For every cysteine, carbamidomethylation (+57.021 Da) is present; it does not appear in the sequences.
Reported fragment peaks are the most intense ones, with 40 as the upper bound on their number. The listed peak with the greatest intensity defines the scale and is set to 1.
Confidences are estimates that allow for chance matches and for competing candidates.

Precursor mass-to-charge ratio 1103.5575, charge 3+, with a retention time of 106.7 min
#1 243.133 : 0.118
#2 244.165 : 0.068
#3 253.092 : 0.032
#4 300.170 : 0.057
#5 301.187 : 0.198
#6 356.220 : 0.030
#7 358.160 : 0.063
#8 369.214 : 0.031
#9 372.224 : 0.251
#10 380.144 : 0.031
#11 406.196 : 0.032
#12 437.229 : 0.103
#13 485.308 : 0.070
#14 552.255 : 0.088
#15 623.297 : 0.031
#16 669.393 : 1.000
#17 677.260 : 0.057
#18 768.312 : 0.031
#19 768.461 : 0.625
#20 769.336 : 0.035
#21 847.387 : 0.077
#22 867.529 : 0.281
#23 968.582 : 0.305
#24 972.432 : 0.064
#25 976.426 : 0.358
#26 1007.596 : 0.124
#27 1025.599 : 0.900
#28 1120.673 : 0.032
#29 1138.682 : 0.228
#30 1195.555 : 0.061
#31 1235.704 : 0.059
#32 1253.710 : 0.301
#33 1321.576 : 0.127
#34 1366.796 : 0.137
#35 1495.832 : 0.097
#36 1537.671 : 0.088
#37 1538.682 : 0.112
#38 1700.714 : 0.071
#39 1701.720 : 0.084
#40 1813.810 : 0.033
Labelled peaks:
m/z 244.165: y2 +PK
m/z 301.187: y3 +G
m/z 372.224: y4 +A
m/z 485.308: y5 +I
m/z 669.393: y7 +PS
m/z 768.461: y8 +V
m/z 867.529: y9 +V
m/z 968.582: y10 +T
m/z 1025.599: y11 +G
m/z 1138.682: y12 +L
m/z 1253.710: y13 +D
m/z 1366.796: y14 +L
m/z 1495.832: y15 +E
m/z 300.170: b2 +LW
m/z 437.229: b3 +H
m/z 552.255: b4 +D
m/z 623.297: b5 +A
m/z 847.387: b7 +SH
m/z 976.426: b8 +E
m/z 1537.671: b13
m/z 769.336: b13 2+
m/z 1700.714: b14 +Y
m/z 1813.810: b15 +L
m/z 1007.596: y11-H2O
m/z 1120.673: y12-H2O
m/z 1235.704: y13-H2O
m/z 243.133: int(LE)
m/z 253.092: int(HD)
m/z 356.220: int(LEL)
m/z 358.160: int(ELD)
m/z 369.214: int(PSIA)
m/z 380.144: int(SEY)
m/z 406.196: int(EYL)
m/z 1538.682: b13 isotope
m/z 1701.720: b14 isotope
Proposed peptide: LWHDASHEPTFSEYLELDLGTVVPSIAGPK
Certainty: firm
Runners-up: none in contention
Theoretical neutral mass: 3307.6401 Da
Backbone bonds with an ion: 21 of 29
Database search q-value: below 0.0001
Neutral mass: 3307.651 Da
Order not fixed by the main ion series: L1-W2, S6-H7, P9-E13, P24-S25, P29-K30

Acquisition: The sample analysed here came from Microbacterium sp. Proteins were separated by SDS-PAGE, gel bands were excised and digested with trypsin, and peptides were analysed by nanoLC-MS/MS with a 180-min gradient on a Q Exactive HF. Sample details: strain: HG3. Cleaved with trypsin. The peptides were measured on Q Exactive HF.